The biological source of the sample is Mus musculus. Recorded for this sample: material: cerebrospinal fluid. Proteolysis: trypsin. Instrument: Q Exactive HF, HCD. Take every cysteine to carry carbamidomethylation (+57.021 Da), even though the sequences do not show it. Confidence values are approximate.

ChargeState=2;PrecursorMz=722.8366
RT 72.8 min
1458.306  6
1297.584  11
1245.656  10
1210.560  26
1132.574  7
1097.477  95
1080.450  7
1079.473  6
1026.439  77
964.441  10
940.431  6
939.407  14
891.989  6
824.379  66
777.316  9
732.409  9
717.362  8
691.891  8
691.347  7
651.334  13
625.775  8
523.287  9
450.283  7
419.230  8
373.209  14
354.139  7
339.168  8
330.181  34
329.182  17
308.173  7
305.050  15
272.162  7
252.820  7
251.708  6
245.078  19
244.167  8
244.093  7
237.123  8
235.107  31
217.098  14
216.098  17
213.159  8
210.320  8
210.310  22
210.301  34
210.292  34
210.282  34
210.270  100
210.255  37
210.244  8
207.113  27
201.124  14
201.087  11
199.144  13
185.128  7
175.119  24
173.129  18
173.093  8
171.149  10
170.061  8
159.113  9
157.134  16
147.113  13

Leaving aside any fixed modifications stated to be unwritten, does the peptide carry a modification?
No reportable modification.

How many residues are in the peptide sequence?
Length: 12 residues.

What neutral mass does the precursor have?
Evaluating 2 × (m/z − 1.00728) gives 1443.659 Da.

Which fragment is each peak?
207.113 [a2], 217.098 [b2-H2O], 235.107 [b2], 245.078 [y2-H2O], 272.162 [int SIA], 330.181 [b3-H2O], 419.230 [b4], 824.379 [y6], 939.407 [y7], 1026.439 [y8], 1079.473 [y9-H2O], 1080.450 [y9-NH3], 1097.477 [y9], 1210.560 [y10], 1297.584 [y11]

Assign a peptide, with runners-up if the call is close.
FSIASDYRLEED [secure]

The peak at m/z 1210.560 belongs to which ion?
The peak at m/z 1210.560 is y10: the last 10 residues (IASDYRLEED), charge 1+.

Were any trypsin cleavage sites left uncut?
Cleavage was missed after R8, for a total of 1.

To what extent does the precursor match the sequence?
The calculated m/z comes out at 722.8332, for an error of +4.7 ppm.

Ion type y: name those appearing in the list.
y6, y7, y8, y9, y10 and y11.